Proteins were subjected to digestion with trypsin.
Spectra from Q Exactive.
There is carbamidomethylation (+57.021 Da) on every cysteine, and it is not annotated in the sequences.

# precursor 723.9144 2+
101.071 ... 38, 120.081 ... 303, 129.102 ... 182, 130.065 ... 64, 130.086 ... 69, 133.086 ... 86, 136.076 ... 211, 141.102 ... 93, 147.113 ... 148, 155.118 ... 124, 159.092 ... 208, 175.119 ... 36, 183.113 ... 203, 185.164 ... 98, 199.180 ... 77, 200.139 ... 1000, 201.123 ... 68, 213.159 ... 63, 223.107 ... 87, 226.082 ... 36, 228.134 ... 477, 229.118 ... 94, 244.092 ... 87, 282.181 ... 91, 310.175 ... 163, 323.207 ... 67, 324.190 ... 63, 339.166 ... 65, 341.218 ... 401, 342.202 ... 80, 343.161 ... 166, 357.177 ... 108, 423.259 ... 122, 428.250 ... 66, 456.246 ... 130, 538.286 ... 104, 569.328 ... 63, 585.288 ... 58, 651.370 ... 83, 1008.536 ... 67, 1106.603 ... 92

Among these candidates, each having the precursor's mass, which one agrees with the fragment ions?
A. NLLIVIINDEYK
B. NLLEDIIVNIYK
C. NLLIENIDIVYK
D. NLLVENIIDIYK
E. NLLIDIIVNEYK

Option D. b and y ions matched in the spectrum: 5 for A, 7 for B, 5 for C, 9 for D and 6 for E.

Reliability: 99%
Fragment annotation: 129.102: y1-H2O, 130.086: y1-NH3, 136.076: imm Y, 147.113: y1, 185.164: int(LV-CO), 200.139: a2, 201.123: int(VE-CO), 213.159: int(LV), 226.082: int(EN-H2O), 228.134: b2, 229.118: int(VE), 244.092: int(EN), 310.175: y2, 323.207: b3-H2O, 324.190: b3-NH3, 339.166: int(ENI-H2O), 341.218: b3, 342.202: int(LVE), 343.161: int(VEN), 357.177: int(ENI), 423.259: y3, 456.246: int(LVEN), 538.286: y4, 569.328: b5, 651.370: y5, 1106.603: y9